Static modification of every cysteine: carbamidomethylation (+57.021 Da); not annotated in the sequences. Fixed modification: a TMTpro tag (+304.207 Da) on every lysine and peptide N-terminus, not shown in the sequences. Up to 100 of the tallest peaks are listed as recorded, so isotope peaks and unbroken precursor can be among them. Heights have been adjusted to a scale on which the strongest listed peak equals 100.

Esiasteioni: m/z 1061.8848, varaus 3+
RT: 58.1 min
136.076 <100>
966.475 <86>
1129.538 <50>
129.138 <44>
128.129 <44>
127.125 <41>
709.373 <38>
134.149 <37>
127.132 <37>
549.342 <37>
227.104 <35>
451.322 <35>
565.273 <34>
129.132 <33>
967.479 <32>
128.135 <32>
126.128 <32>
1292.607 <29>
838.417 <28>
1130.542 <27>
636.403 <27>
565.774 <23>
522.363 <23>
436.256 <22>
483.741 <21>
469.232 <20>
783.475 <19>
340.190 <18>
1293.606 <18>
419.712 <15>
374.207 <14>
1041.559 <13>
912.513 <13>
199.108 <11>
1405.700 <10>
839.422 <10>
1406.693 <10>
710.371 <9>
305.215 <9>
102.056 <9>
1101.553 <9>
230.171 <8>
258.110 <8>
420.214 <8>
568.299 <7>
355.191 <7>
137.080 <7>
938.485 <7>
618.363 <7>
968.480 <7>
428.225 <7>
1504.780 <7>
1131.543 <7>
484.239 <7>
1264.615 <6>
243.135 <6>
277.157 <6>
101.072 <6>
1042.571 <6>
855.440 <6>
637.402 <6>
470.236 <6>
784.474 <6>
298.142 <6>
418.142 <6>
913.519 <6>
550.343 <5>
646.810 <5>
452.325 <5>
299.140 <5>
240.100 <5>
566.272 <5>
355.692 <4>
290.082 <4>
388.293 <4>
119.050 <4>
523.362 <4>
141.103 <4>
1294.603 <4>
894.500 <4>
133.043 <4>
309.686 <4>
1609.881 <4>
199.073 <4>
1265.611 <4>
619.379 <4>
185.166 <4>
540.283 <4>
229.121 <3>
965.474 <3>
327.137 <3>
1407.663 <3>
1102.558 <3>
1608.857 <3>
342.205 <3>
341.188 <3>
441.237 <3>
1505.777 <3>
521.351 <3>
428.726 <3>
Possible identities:
- MLCEQYYLVAPELEVEEFNAK: confident
Chemical formula: C132[13C]14H225N27[15N]4O43S2
Calculated mass: 3182.6165 Da
Precursor mass error: +5.0 ppm
Share of listed intensity explained: 83%
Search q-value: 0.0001
Source protein: [Pyruvate dehydrogenase (acetyl-transferring)] kinase isozyme 3, mitochondrial (Pdk3, Q922H2)
Location: 206-226
Annotation: 136.076 = imm. Y; 966.475 = b5; 1129.538 = b6; 129.138 = tag reporter; 128.129 = tag reporter; 127.125 = tag reporter; 709.373 = b3; 134.149 = tag reporter; 127.132 = tag reporter; 549.342 = b2; 227.104 = internal PE; 451.322 = y1; 129.132 = tag reporter; 967.479 = b5 iso1; 128.135 = tag reporter; 126.128 = tag reporter; 1292.607 = b7; 838.417 = b4; 1130.542 = b6 iso1; 636.403 = y3; 522.363 = y2; 436.256 = b1; 469.232 = internal PELE; 783.475 = y4; 340.190 = internal PEL; 1293.606 = b7 iso1; 1041.559 = y6; 912.513 = y5; 199.108 = internal PE-CO; 1405.700 = b8; 839.422 = b4 iso1; 1406.693 = b8 iso1; 710.371 = b3 iso1; 305.215 = tag ion; 102.056 = imm. E; 258.110 = internal EQ; 568.299 = internal PELEV; 137.080 = imm. Y iso1; 938.485 = a5; 968.480 = b5 iso2; 1131.543 = b6 iso2; 1264.615 = a7; 243.135 = internal EL; 277.157 = internal YL; 101.072 = imm. Q; 1042.571 = y6 iso1; 637.402 = y3 iso1; 470.236 = internal PELE iso1; 784.474 = y4 iso1; 298.142 = internal APE; 418.142 = internal CEQ; 913.519 = y5 iso1; 550.343 = b2 iso1; 452.325 = y1 iso1; 299.140 = internal YY-CO; 240.100 = internal EQ-H2O; 290.082 = internal CE; 523.362 = y2 iso1; 1294.603 = b7 iso2; 894.500 = y5-H2O; 133.043 = imm. C(cam); 1265.611 = a7 iso1; 619.379 = y3-NH3; 229.121 = internal EV; 327.137 = internal YY; 1608.857 = y11; 342.205 = internal LEV; 521.351 = a2

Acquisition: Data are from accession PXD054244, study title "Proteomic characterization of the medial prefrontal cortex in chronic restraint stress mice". The sample originates from Mus musculus. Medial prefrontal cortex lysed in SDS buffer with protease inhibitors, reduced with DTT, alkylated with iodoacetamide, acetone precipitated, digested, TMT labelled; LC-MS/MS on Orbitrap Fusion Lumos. Conditions of this sample: material: medial prefrontal cortex. The digesting enzyme was trypsin. Recorded on Orbitrap Fusion Lumos.